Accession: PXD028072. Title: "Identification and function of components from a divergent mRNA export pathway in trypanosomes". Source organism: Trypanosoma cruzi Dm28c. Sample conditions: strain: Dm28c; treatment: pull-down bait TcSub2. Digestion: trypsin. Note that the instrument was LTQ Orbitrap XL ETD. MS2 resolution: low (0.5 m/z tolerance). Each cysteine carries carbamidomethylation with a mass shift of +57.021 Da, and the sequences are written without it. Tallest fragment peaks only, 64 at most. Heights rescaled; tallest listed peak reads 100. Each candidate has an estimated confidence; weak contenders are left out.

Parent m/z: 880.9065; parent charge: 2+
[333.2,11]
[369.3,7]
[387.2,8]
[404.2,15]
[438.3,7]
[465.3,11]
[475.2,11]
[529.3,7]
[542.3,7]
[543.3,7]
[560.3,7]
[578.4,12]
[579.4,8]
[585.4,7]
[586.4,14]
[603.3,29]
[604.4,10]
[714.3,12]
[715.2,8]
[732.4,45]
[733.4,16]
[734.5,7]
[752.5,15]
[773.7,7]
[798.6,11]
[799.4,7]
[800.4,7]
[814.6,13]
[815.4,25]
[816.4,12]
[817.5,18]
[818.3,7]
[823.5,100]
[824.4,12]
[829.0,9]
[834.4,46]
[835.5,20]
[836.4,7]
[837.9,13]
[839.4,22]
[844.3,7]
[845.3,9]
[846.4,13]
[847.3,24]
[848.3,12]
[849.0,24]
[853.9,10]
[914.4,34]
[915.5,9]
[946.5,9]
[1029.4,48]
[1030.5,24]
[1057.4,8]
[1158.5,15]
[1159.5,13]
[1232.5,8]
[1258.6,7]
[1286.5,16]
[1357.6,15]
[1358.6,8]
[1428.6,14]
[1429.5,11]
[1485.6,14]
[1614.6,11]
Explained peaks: 333.2 is y3; 369.3 is b3-18; 404.2 is y4; 475.2 is y5; 529.3 is b5; 585.4 is y6-18; 586.4 is b6; 603.3 is y6; 604.4 is y6+i; 714.3 is y7-18; 732.4 is y7; 733.4 is y7+i; 815.4 is b8; 816.4 is b8+i; 823.5 is y16^2; 847.3 is y8; 848.3 is y8+i; 914.4 is b9; 915.5 is b9+i; 946.5 is y9; 1029.4 is b10; 1030.5 is b10+i; 1057.4 is y10-17; 1158.5 is b11; 1159.5 is b11+i; 1232.5 is y12; 1258.6 is a12; 1286.5 is b12; 1357.6 is b13 or y14-17; 1428.6 is b14; 1429.5 is b14+i; 1485.6 is b15; 1614.6 is b16
First choice: DRDAAGTQVDEQAAGEK
Estimated confidence: very strong, 99%
Modifications: none | Elemental formula: C69H113N23O31 | Calculated mass: 1759.7973 Da | Precursor error: +0.7 ppm | Explained intensity: 63% | Bond coverage: 12 of 16 | Protein: Pre-mRNA-processing factor 19 (TCDM_08983, V5B6K3) | Organism: Trypanosoma cruzi | Order not fixed by the main ion series: R2-A5, T7-Q8